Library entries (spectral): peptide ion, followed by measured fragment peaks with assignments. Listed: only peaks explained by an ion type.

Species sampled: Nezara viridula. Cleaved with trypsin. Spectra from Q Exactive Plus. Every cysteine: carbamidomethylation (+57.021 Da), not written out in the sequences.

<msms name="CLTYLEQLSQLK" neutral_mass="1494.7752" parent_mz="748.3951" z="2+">
<mz_array>129.102 130.086 133.043 136.076 147.113 215.139 246.127 260.197 265.118 274.122 357.159 375.169 388.253 475.288 520.220 588.369 716.426 739.384 845.474 958.555 1121.623 1222.669</mz_array>
<intensity_array>14.9 2.9 13.7 18.7 11.3 3.2 100.0 11.0 3.5 45.7 28.1 32.2 4.3 29.0 4.0 14.3 10.8 11.3 45.2 35.1 29.0 63.0</intensity_array>
<annotation>"y1-18" "y1-17" "a1" "immonium Y" "y1" "internal-LT" "a2" "y2" "internal-TY" "b2" "b3-18" "b3" "y3" "y4" "b4-18" "y5" "y6" "precursor-18(2+)" "y7" "y8" "y9" "y10"</annotation>
</msms>
Assignment confidence: very strong

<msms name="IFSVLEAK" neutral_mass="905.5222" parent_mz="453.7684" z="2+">
<mz_array>72.081 84.081 86.097 120.081 129.102 130.086 147.113 159.113 187.107 200.140 201.123 207.112 218.150 233.164 235.107 243.133 261.159 300.191 314.170 329.181 347.192 429.235 460.276 559.348 646.376 775.432 793.443</mz_array>
<intensity_array>7.0 7.1 100.0 32.4 4.9 2.3 4.4 2.0 3.8 1.7 3.4 1.2 12.1 37.1 1.2 3.1 8.6 3.8 2.2 4.7 4.6 3.6 6.7 3.7 35.1 3.8 13.7</intensity_array>
<annotation>"immonium V" "immonium K-17" "immonium L/I" "immonium F" "y1-18" "y1-17" "y1" "internal-SV-28" "internal-SV" "y2-18" "y2-17" "internal-FS-28" "y2" "a2" "internal-FS" "internal-LE" "b2" "internal-SVL" "internal-LEA" "y3-18" "y3" "internal-SVLE" "y4" "y5" "y6" "y7-18" "y7"</annotation>
</msms>
Assignment confidence: very strong

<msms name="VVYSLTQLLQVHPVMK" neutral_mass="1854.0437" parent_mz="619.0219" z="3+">
<mz_array>129.102 130.086 136.076 147.112 171.149 199.143 230.113 251.101 278.152 343.198 474.275 611.333 647.374 647.870 710.400 820.460 821.448 828.957 838.462 951.545 1064.630 1192.693 1293.757</mz_array>
<intensity_array>6.4 5.9 72.9 4.7 100.0 43.3 9.7 7.0 16.6 5.5 43.8 25.4 8.2 9.1 6.2 5.4 7.7 19.8 21.3 41.1 15.8 8.1 6.7</intensity_array>
<annotation>"y1-18" "y1-17" "immonium Y" "y1" "a2" "b2" "internal-TQ" "internal-YS" "y2" "internal-LTQ" "y4" "y5" "y11(2+)" "y11(2+) 13C" "y6" "y14-17(2+)" "y7-17" "y14(2+)" "y7" "y8" "y9" "y10" "y11"</annotation>
</msms>
Assignment confidence: very strong